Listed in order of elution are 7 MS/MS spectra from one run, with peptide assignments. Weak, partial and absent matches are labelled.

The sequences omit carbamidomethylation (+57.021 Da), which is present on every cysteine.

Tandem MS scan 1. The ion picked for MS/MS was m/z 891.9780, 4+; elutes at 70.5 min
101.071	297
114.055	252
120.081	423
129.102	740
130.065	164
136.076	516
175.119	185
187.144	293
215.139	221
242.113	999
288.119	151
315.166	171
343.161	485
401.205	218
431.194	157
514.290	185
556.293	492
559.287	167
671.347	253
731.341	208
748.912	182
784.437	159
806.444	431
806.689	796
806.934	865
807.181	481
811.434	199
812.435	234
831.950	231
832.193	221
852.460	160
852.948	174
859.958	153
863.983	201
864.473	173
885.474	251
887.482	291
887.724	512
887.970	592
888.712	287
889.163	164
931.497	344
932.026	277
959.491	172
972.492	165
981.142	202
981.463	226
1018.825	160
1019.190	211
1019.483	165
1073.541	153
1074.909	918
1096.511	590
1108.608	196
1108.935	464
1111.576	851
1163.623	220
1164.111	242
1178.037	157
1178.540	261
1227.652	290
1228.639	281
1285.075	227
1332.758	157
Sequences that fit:
1) (ac)-AQTPAFDKPKVELHVHLDGSIKPETILYYGR	strong
Molecular formula: C164H254N42O47
Monoisotopic mass: 3563.8777 Da
Cleavages seen: 11 of 30
Residues whose order the peaks leave open: P4-V15, H16-D18, G19-I21, P23-E24, L27-G30
Interpreted peaks:
101.071	297	imm(Q)
114.055	252	b1
120.081	423	imm(F)
129.102	740	?
130.065	164	?
136.076	516	imm(Y)
175.119	185	y1
187.144	293	internal-TI-CO
215.139	221	internal-TI
242.113	999	b2
288.119	151	?
315.166	171	a3
343.161	485	b3
401.205	218	?
431.194	157	internal-PAFD
514.290	185	?
556.293	492	y9^2+
559.287	167	internal-PAFDK
671.347	253	y5
731.341	208	?
748.912	182	y13^2+
784.437	159	y6
806.444	431	y28^4+
806.689	796	y28^4+ M+1
806.934	865	y28^4+ M+2
807.181	481	y28^4+ M+3
811.434	199	?
812.435	234	?
831.950	231	?
832.193	221	?
852.460	160	b15^2+
852.948	174	?
859.958	153	?
863.983	201	?
864.473	173	?
885.474	251	y7
887.482	291	precursor-H2O^4+
887.724	512	precursor-NH3^4+
887.970	592	precursor-NH3^4+ M+1
888.712	287	?
889.163	164	?
931.497	344	y16^2+
932.026	277	?
959.491	172	?
972.492	165	?
981.142	202	?
981.463	226	b9-NH3
1018.825	160	?
1019.190	211	?
1019.483	165	?
1073.541	153	?
1074.909	918	y28^3+
1096.511	590	?
1108.608	196	y29^3+
1108.935	464	y29^3+ M+1
1111.576	851	y9
1163.623	220	b21^2+
1164.111	242	?
1178.037	157	?
1178.540	261	?
1227.652	290	b22^2+
1228.639	281	?
1285.075	227	?
1332.758	157	?

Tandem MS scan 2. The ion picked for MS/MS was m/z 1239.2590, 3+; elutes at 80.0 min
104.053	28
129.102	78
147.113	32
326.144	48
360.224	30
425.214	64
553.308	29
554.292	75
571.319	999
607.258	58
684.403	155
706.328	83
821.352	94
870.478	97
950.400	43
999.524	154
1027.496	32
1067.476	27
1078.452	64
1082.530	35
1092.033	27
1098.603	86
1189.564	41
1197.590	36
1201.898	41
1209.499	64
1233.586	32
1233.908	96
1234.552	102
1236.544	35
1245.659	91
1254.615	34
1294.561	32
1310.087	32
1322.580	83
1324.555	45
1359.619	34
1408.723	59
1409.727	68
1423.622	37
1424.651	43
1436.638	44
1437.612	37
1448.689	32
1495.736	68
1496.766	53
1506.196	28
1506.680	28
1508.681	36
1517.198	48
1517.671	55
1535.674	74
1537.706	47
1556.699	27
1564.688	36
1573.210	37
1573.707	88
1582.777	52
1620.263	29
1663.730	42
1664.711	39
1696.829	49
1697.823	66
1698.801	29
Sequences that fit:
1) GPM(ox)SMKEVDEQMLAIQSKNSSYFVEWIPNNVK	very weak
2) GPMSMKEVDEQM(ox)LAIQSKNSSYFVEWIPNNVK	very weak
3) GPMSM(ox)KEVDEQMLAIQSKNSSYFVEWIPNNVK	very weak
Interpreted peaks, taking the likeliest candidate:
104.053	28	imm(M)
129.102	78	y1-H2O
147.113	32	y1
326.144	48	internal-PNN
360.224	30	y3
425.214	64	internal-PNNV
553.308	29	?
554.292	75	y5-NH3
571.319	999	y5
607.258	58	?
684.403	155	y6
706.328	83	?
821.352	94	?
870.478	97	y7
950.400	43	?
999.524	154	y8
1027.496	32	?
1067.476	27	?
1078.452	64	?
1082.530	35	?
1092.033	27	?
1098.603	86	?
1189.564	41	?
1197.590	36	?
1201.898	41	?
1209.499	64	?
1233.586	32	precursor-NH3^3+
1233.908	96	?
1234.552	102	?
1236.544	35	?
1245.659	91	y10
1254.615	34	?
1294.561	32	?
1310.087	32	?
1322.580	83	?
1324.555	45	?
1359.619	34	?
1408.723	59	y11
1409.727	68	y11 M+1
1423.622	37	?
1424.651	43	?
1436.638	44	?
1437.612	37	?
1448.689	32	?
1495.736	68	?
1496.766	53	?
1506.196	28	?
1506.680	28	?
1508.681	36	?
1517.198	48	?
1517.671	55	?
1535.674	74	?
1537.706	47	?
1556.699	27	?
1564.688	36	?
1573.210	37	?
1573.707	88	?
1582.777	52	y13
1620.263	29	?
1663.730	42	?
1664.711	39	?
1696.829	49	y14
1697.823	66	y14 M+1
1698.801	29	?

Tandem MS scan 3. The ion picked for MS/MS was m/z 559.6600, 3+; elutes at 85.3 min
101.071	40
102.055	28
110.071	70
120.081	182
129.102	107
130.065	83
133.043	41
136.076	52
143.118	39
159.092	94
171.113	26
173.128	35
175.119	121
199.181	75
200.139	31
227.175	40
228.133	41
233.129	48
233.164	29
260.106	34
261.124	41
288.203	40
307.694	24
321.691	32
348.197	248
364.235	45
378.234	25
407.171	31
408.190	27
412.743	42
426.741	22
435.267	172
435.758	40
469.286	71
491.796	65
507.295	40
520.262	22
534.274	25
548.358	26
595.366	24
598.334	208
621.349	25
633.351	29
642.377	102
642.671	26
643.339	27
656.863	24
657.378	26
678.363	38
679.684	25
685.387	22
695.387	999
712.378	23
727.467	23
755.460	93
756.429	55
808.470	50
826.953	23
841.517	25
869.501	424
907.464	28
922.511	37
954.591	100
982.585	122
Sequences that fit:
1) LLRVCLNLPYFLR	very strong
Molecular formula: C79H129N21O17S
Monoisotopic mass: 1675.9596 Da
Cleavages seen: 9 of 12
Residues whose order the peaks leave open: R3-C5
Interpreted peaks:
101.071	40	?
102.055	28	?
110.071	70	?
120.081	182	imm(F)
129.102	107	?
130.065	83	?
133.043	41	imm(C(cam))
136.076	52	imm(Y)
143.118	39	?
159.092	94	?
171.113	26	?
173.128	35	?
175.119	121	y1
199.181	75	a2
200.139	31	internal-LN-CO
227.175	40	b2
228.133	41	internal-LN
233.129	48	internal-PY-CO
233.164	29	b4-NH3^2+
260.106	34	internal-VC
261.124	41	internal-PY
288.203	40	y2
307.694	24	?
321.691	32	b5^2+
348.197	248	y5^2+
364.235	45	?
378.234	25	b6^2+
407.171	31	?
408.190	27	internal-PYF
412.743	42	?
426.741	22	b7-NH3^2+
435.267	172	y3
435.758	40	?
469.286	71	?
491.796	65	b8^2+
507.295	40	?
520.262	22	?
534.274	25	?
548.358	26	?
595.366	24	?
598.334	208	y4
621.349	25	?
633.351	29	?
642.377	102	b5
642.671	26	?
643.339	27	?
656.863	24	?
657.378	26	?
678.363	38	y5-NH3
679.684	25	?
685.387	22	?
695.387	999	y5
712.378	23	?
727.467	23	a6
755.460	93	b6
756.429	55	?
808.470	50	y6
826.953	23	?
841.517	25	?
869.501	424	b7
907.464	28	?
922.511	37	y7
954.591	100	a8
982.585	122	b8

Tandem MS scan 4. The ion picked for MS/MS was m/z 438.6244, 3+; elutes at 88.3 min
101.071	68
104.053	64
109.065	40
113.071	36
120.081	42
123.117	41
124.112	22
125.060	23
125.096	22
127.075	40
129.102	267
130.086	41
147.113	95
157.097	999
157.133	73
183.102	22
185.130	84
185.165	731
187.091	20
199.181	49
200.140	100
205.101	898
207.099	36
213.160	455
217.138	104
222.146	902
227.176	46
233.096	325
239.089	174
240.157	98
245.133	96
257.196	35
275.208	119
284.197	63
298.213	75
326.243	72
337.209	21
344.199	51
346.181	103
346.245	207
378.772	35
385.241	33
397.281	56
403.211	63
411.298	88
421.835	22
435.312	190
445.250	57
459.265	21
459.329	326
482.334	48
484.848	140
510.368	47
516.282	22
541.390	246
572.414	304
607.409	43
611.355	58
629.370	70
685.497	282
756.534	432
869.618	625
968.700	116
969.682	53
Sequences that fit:
1) TMLVLALLLAKK	very strong
Molecular formula: C62H116N14O14S
Monoisotopic mass: 1312.8516 Da
Cleavages seen: 10 of 11
Residues whose order the peaks leave open: T1-M2
Interpreted peaks:
101.071	68	?
104.053	64	imm(M)
109.065	40	?
113.071	36	?
120.081	42	?
123.117	41	?
124.112	22	?
125.060	23	?
125.096	22	?
127.075	40	?
129.102	267	y1-H2O
130.086	41	y1-NH3
147.113	95	y1
157.097	999	?
157.133	73	internal-LA-CO
183.102	22	?
185.130	84	internal-LA
185.165	731	internal-LV-CO
187.091	20	?
199.181	49	internal-LL-CO
200.140	100	internal-AK
205.101	898	a2
207.099	36	?
213.160	455	internal-LV
217.138	104	internal-ML-CO
222.146	902	?
227.176	46	internal-LL
233.096	325	b2
239.089	174	?
240.157	98	?
245.133	96	internal-ML
257.196	35	y2-H2O
275.208	119	y2
284.197	63	internal-VLA
298.213	75	internal-LAL
326.243	72	internal-LVL
337.209	21	?
344.199	51	internal-MLV
346.181	103	b3
346.245	207	y3
378.772	35	y7^2+
385.241	33	?
397.281	56	internal-LVLA
403.211	63	?
411.298	88	internal-LALL
421.835	22	?
435.312	190	y8^2+
445.250	57	b4
459.265	21	?
459.329	326	y4
482.334	48	?
484.848	140	y9^2+
510.368	47	?
516.282	22	?
541.390	246	y10^2+
572.414	304	y5
607.409	43	?
611.355	58	b6-H2O
629.370	70	b6
685.497	282	y6
756.534	432	y7
869.618	625	y8
968.700	116	?
969.682	53	?

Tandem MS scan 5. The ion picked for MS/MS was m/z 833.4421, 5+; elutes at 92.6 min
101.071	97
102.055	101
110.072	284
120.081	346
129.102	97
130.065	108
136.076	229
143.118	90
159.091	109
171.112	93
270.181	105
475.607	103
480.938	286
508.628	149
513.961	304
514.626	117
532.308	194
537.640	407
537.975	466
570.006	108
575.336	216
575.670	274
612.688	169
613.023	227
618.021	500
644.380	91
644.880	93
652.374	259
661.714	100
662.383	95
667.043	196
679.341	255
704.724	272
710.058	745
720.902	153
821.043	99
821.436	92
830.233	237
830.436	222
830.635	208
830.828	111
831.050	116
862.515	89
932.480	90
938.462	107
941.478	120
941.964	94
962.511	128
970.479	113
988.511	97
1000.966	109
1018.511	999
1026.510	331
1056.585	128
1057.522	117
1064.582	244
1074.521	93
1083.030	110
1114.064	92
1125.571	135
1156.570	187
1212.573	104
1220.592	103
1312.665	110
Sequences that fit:
1) RRPAHLM(ox)ALLQHVALQFEPGPLLCCLHADMLGSLGPK	strong
Molecular formula: C184H300N54O48S4
Monoisotopic mass: 4162.1577 Da
Cleavages seen: 11 of 36
Residues whose order the peaks leave open: R1-Q11, P19-G20, P21-L26, A28-K37
Interpreted peaks:
101.071	97	imm(Q)
102.055	101	imm(E)
110.072	284	imm(H)
120.081	346	imm(F)
129.102	97	y1-H2O
130.065	108	?
136.076	229	?
143.118	90	internal-VA-CO
159.091	109	?
171.112	93	internal-VA
270.181	105	?
475.607	103	?
480.938	286	b12^3+
508.628	149	?
513.961	304	b13^3+
514.626	117	?
532.308	194	?
537.640	407	b14^3+
537.975	466	b14^3+ M+1
570.006	108	?
575.336	216	b15^3+
575.670	274	b15^3+ M+1
612.688	169	?
613.023	227	?
618.021	500	b16^3+
644.380	91	?
644.880	93	?
652.374	259	b11^2+
661.714	100	?
662.383	95	?
667.043	196	b17^3+
679.341	255	y19^3+
704.724	272	?
710.058	745	b18^3+
720.902	153	b12^2+
821.043	99	?
821.436	92	?
830.233	237	?
830.436	222	?
830.635	208	?
830.828	111	?
831.050	116	?
862.515	89	?
932.480	90	b8-NH3
938.462	107	?
941.478	120	y17^2+
941.964	94	?
962.511	128	?
970.479	113	?
988.511	97	y10
1000.966	109	?
1018.511	999	y19^2+
1026.510	331	?
1056.585	128	?
1057.522	117	?
1064.582	244	b18^2+
1074.521	93	y20-NH3^2+
1083.030	110	y20^2+
1114.064	92	?
1125.571	135	y11
1156.570	187	y21^2+
1212.573	104	?
1220.592	103	y22^2+
1312.665	110	y24^2+

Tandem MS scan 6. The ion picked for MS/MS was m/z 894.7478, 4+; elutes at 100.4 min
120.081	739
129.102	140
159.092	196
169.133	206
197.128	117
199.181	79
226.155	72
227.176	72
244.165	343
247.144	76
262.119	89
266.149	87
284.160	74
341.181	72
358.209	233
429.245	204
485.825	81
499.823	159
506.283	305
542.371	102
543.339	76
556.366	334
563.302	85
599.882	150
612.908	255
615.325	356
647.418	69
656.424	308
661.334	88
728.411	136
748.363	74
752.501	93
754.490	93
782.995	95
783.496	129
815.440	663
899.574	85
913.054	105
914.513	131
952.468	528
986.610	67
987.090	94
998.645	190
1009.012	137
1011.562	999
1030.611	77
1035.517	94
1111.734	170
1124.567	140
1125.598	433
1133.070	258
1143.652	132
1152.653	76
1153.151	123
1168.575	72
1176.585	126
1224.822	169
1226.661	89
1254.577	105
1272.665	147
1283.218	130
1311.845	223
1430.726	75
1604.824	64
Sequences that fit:
1) KPTKALLFVLLSPVGPYFSSGTFNPVSLWANPK	very strong
Molecular formula: C173H263N39O43
Monoisotopic mass: 3574.9592 Da
Cleavages seen: 22 of 32
Residues whose order the peaks leave open: K1-P2, T3-L7, P13-V14, P16-Y17, G21-T22, P32-K33
Interpreted peaks:
120.081	739	imm(F)
129.102	140	y1-H2O
159.092	196	imm(W)
169.133	206	internal-PV-CO
197.128	117	internal-PV
199.181	79	internal-LL-CO
226.155	72	b2
227.176	72	internal-LL
244.165	343	y2
247.144	76	internal-FV
262.119	89	internal-FN
266.149	87	internal-SPV-H2O
284.160	74	internal-SPV
341.181	72	y3-NH3
358.209	233	y3
429.245	204	y4
485.825	81	?
499.823	159	b9^2+
506.283	305	y9^2+
542.371	102	?
543.339	76	?
556.366	334	b10^2+
563.302	85	y10^2+
599.882	150	?
612.908	255	b11^2+
615.325	356	y5
647.418	69	b12-H2O^2+
656.424	308	b12^2+
661.334	88	internal-PVGPYF
728.411	136	y6
748.363	74	?
752.501	93	b7
754.490	93	b14^2+
782.995	95	b15^2+
783.496	129	b15^2+ M+1
815.440	663	y7
899.574	85	b8
913.054	105	b17^2+
914.513	131	y8
952.468	528	?
986.610	67	?
987.090	94	?
998.645	190	b9
1009.012	137	?
1011.562	999	y9
1030.611	77	?
1035.517	94	?
1111.734	170	b10
1124.567	140	y21-NH3^2+
1125.598	433	y10
1133.070	258	y21^2+
1143.652	132	b22-H2O^2+
1152.653	76	b22^2+
1153.151	123	b22^2+ M+1
1168.575	72	?
1176.585	126	y22^2+
1224.822	169	b11
1226.661	89	?
1254.577	105	?
1272.665	147	y11
1283.218	130	b24^2+
1311.845	223	b12
1430.726	75	y13
1604.824	64	y15

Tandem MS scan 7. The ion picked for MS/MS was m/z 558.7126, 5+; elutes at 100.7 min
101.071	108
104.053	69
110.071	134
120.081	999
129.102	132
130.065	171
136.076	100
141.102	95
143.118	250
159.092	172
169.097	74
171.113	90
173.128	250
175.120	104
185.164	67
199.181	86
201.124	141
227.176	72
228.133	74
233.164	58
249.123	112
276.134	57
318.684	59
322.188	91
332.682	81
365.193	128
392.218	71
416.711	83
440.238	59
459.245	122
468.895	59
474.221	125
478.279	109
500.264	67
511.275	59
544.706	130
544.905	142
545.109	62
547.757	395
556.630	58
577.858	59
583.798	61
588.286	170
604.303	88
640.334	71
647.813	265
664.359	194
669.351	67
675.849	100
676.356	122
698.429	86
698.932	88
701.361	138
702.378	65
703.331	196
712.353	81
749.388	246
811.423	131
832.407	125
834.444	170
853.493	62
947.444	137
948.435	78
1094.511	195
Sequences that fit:
1) APSLWKGLVGIGLFALAHAAFSAAQHR	strong
Molecular formula: C131H201N37O31
Monoisotopic mass: 2788.5289 Da
Cleavages seen: 11 of 26
Residues whose order the peaks leave open: A1-P2, S3-L8, V9-I11, G12-L13, A17-F21, S22-A23, Q25-H26
Interpreted peaks:
101.071	108	imm(Q)
104.053	69	?
110.071	134	imm(H)
120.081	999	imm(F)
129.102	132	?
130.065	171	?
136.076	100	?
141.102	95	a2
143.118	250	?
159.092	172	imm(W)
169.097	74	b2
171.113	90	?
173.128	250	?
175.120	104	y1
185.164	67	?
199.181	86	?
201.124	141	?
227.176	72	?
228.133	74	a3
233.164	58	?
249.123	112	?
276.134	57	?
318.684	59	?
322.188	91	internal-LAH
332.682	81	?
365.193	128	?
392.218	71	?
416.711	83	?
440.238	59	y3
459.245	122	?
468.895	59	?
474.221	125	?
478.279	109	?
500.264	67	?
511.275	59	y4
544.706	130	?
544.905	142	?
545.109	62	?
547.757	395	?
556.630	58	y16^3+
577.858	59	?
583.798	61	y11^2+
588.286	170	?
604.303	88	?
640.334	71	y12^2+
647.813	265	?
664.359	194	?
669.351	67	y6
675.849	100	y13^2+
676.356	122	y13^2+ M+1
698.429	86	?
698.932	88	?
701.361	138	?
702.378	65	?
703.331	196	?
712.353	81	?
749.388	246	y14^2+
811.423	131	?
832.407	125	?
834.444	170	y16^2+
853.493	62	b8
947.444	137	?
948.435	78	?
1094.511	195	?

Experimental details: Sample species: Homo sapiens. Conditions of this sample: extract: K-GG peptide immunoprecipitation; dose: 15 mg protein input. Digestion enzyme: trypsin. Precursor fragmentation: HCD.